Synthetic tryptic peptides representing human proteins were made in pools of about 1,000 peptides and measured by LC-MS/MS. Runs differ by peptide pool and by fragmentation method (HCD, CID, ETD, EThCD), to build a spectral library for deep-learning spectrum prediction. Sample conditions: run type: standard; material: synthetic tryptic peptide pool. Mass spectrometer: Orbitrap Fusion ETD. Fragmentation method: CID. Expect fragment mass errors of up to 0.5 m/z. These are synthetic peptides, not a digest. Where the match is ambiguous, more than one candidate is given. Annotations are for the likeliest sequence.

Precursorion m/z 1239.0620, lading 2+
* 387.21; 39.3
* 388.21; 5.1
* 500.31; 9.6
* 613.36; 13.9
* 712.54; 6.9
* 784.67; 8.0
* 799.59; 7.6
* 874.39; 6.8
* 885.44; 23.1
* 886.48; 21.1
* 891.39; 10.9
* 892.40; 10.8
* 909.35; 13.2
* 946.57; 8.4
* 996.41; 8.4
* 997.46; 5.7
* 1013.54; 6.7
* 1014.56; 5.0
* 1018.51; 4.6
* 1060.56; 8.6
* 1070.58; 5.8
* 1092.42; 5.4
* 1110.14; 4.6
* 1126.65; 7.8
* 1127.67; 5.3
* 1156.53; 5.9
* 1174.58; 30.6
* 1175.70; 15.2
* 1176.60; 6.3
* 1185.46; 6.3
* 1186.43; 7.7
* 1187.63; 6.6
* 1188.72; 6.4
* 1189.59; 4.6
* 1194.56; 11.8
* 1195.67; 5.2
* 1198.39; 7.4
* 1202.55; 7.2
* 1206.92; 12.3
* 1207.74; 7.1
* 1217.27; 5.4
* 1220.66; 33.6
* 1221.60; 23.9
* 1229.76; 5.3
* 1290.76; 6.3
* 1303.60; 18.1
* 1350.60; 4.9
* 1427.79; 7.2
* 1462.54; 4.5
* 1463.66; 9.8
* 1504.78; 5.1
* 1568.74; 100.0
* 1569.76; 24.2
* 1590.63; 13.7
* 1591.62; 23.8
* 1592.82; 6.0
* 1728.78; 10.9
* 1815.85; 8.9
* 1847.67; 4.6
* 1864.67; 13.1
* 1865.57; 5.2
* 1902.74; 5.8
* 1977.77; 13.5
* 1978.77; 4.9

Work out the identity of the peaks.
387.21 y3; 500.31 y4; 613.36 y5; 712.54 y6; 799.59 y7; 946.57 y8; 1060.56 y9; 1174.58 y10; 1303.60 y11; 1568.74 y14; 1728.78 y15; 1815.85 y16; 1902.74 y17; 909.35 b8; 1864.67 b17; 1977.77 b18; 1194.56 y21-18^2; 891.39 b8-18; 1847.67 b17-17; 388.21 y3 iso1; 1175.70 y10 iso1; 1569.76 y14 iso1; 1865.57 b17 iso1; 1978.77 b18 iso1

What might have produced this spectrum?
AM[Oxidation]EINSSC[Carbamidomethyl]PPAENNM[Oxidation]SVLIPDR
P(correct): 0.99

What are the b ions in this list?
b8, b17 and b18.